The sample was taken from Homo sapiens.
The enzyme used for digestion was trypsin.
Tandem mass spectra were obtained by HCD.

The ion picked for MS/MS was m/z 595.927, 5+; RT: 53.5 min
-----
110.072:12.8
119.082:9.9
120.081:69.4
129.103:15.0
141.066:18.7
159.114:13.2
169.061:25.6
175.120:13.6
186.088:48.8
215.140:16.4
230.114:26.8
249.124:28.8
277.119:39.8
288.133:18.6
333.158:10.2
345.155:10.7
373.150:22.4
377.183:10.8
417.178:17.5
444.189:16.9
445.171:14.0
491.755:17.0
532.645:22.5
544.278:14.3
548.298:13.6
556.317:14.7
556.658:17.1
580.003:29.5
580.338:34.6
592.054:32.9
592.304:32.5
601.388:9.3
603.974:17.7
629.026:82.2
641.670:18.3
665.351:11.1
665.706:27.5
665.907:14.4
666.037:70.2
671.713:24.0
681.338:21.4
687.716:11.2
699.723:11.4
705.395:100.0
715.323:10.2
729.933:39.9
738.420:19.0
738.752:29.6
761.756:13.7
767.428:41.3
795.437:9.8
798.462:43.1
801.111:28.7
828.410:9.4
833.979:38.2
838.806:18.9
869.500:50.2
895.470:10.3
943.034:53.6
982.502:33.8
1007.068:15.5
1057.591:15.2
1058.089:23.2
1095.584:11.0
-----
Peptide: ANFELTSVTQFAAHQENKRLVGFVIR
Chance of being right: 99%
Modifications: none
Formula: C134H211N39O38
Calculated mass: 2974.5777 Da
Share of listed intensity explained: 66%
Bond coverage: 16 of 25
From protein: DCC-interacting protein 13-beta (APPL2, Q8NEU8)
Measured neutral mass: 2974.599 Da
Marked peaks: [(110.072, "imm. H"), (120.081, "imm. F"), (169.061, "b_2-NH3"), (175.120, "y_1"), (186.088, "b_2"), (215.140, "LT internal"), (230.114, "TQ internal"), (249.124, "FE-CO internal"), (277.119, "FE internal"), (333.158, "b_3"), (377.183, "TQF internal"), (444.189, "b_4-H2O"), (445.171, "b_4-NH3"), (532.645, "y_13+++"), (580.003, "y_15+++"), (580.338, "y_15+++ isotope"), (601.388, "y_10++"), (629.026, "y_16+++"), (665.907, "y_11++"), (671.713, "y_17+++"), (705.395, "y_18+++"), (729.933, "y_12++"), (738.420, "y_19+++"), (738.752, "y_19+++ isotope"), (767.428, "y_20+++"), (798.462, "y_13++"), (801.111, "y_21+++"), (833.979, "y_14++"), (838.806, "y_22+++"), (869.500, "y_15++"), (943.034, "y_16++"), (1007.068, "y_17++"), (1057.591, "y_18++"), (1058.089, "y_18++ isotope")]
Apparently also in the isolation window: QNFALGKGDEEVISTLHYFSK (4+), giving y_4 544.278, y_5 681.338, y_7 895.470, y_8 982.502, y_9 1095.584